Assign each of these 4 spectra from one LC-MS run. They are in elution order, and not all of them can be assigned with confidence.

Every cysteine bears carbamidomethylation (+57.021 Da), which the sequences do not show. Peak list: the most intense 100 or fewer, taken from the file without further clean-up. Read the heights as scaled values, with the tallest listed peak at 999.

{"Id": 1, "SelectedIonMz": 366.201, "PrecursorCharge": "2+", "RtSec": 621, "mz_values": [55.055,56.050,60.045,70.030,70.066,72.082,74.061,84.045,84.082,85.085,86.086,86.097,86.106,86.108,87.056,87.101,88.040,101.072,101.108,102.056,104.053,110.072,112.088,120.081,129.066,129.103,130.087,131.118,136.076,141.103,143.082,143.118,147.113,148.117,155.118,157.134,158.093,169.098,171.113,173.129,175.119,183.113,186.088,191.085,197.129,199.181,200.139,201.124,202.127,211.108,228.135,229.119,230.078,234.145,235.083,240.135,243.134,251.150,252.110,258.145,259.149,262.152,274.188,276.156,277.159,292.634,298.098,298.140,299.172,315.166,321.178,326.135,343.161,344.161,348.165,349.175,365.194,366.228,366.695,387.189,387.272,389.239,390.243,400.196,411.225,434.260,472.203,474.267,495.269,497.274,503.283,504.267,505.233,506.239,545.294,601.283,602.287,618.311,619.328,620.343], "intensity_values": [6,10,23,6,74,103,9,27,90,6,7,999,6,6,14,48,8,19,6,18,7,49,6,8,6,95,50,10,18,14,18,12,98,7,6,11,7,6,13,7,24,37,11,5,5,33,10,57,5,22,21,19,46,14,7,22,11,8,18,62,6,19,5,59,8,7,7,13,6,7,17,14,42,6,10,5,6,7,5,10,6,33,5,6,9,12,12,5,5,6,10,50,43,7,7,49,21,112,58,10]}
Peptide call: AAEAELK
Confidence in the match: less likely, 20%
Other candidates: AEAALEK, less likely, 5%; something unlisted, more likely than not, 75%
Another sequence also explains some of the peaks.
Identified fragments, taking the likeliest candidate:
immonium L/I: 86.097
y1: 147.113
y1-H2O: 129.103
immonium K-NH3: 84.082
y1-NH3: 130.087
b4: 343.161
y3: 389.239
immonium E-H2O: 84.045
b2: 143.082
immonium E: 102.056
b5: 472.203
internal EL: 243.134
y1 isotope: 148.117
a4: 315.166
b4 isotope: 344.161
immonium K-NH3 isotope: 85.085
immonium K: 101.108
y3 isotope: 390.243

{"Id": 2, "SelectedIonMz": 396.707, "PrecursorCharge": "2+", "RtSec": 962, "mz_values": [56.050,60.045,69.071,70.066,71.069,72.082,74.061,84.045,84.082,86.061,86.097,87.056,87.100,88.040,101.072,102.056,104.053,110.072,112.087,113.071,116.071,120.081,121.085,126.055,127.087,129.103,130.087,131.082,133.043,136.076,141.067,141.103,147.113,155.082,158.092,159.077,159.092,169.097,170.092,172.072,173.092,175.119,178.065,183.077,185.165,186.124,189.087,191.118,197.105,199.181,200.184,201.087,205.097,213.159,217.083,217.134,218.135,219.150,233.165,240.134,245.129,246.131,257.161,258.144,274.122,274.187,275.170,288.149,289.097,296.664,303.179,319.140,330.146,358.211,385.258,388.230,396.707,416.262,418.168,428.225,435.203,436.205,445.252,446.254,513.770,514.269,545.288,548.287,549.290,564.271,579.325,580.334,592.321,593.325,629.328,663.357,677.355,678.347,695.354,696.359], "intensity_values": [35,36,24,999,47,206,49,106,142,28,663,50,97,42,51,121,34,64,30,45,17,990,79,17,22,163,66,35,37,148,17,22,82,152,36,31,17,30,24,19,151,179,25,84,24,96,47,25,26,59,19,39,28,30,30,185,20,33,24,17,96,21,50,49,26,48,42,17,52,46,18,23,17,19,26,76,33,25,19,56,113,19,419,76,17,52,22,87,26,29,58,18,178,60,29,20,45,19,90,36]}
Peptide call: EAFGNVR
Confidence in the match: highly likely, 90%
Other candidates: nothing close
Mods: none | Residues the ladder does not order: none
Identified fragments:
immonium F: 120.081
y4: 445.252
immonium V: 72.082
y1: 175.119
y5: 592.321
a2: 173.092
a1: 102.056
immonium E-H2O: 84.045
b2-H2O: 183.077
immonium F isotope: 121.085
y4 isotope: 446.254
y3: 388.230
y5 isotope: 593.325
y4-NH3: 428.225
immonium N: 87.056
y2-NH3: 257.161
y2: 274.187
y5 2+: 296.664
b2: 201.087
y1-NH3: 158.092
parent 2+: 396.707
immonium R-NH3: 112.087
internal FGN: 319.140
y6: 663.357
y5-NH3 2+: 288.149
b3-H2O: 330.146

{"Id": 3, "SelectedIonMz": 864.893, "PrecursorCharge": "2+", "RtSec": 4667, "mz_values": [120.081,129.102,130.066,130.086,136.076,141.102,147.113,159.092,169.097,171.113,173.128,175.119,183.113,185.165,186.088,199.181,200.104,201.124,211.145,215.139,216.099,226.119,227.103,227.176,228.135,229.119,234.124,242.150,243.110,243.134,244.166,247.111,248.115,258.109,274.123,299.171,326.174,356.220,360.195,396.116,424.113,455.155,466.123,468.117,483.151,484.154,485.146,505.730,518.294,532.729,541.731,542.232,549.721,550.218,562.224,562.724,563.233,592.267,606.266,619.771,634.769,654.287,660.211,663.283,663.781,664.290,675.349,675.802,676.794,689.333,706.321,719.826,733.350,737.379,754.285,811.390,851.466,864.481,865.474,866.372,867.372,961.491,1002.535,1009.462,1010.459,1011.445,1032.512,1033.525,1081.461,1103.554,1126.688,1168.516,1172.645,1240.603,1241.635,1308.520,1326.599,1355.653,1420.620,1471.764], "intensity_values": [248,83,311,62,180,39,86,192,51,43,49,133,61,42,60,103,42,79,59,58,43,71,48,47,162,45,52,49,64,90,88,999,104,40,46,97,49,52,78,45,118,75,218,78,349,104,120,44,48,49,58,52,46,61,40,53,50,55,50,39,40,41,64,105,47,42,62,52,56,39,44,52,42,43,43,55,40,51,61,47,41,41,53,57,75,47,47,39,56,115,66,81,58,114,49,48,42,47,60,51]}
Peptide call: not identified

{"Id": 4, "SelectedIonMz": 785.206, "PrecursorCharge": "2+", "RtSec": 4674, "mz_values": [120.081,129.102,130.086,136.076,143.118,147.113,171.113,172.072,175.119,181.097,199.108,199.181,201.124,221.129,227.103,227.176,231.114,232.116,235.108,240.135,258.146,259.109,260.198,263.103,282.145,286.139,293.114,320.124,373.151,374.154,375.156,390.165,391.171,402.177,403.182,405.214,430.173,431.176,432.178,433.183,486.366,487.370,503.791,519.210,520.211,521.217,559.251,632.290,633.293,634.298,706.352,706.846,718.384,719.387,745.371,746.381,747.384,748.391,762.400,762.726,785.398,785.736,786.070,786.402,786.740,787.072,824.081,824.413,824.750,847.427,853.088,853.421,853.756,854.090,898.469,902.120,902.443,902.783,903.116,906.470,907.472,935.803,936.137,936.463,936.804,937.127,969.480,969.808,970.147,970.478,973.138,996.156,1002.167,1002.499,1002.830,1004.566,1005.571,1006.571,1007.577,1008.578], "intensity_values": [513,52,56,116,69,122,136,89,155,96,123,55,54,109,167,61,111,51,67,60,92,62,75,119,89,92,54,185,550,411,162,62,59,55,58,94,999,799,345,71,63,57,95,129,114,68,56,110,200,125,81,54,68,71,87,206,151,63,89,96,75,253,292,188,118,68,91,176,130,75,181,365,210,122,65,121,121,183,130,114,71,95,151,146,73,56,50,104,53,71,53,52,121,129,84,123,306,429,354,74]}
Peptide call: no reliable match

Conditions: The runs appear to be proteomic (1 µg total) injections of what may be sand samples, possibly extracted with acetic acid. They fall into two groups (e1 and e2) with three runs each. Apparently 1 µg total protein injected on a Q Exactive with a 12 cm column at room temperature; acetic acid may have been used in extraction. The proteins underwent trypsin digestion. Peptides were fragmented with HCD.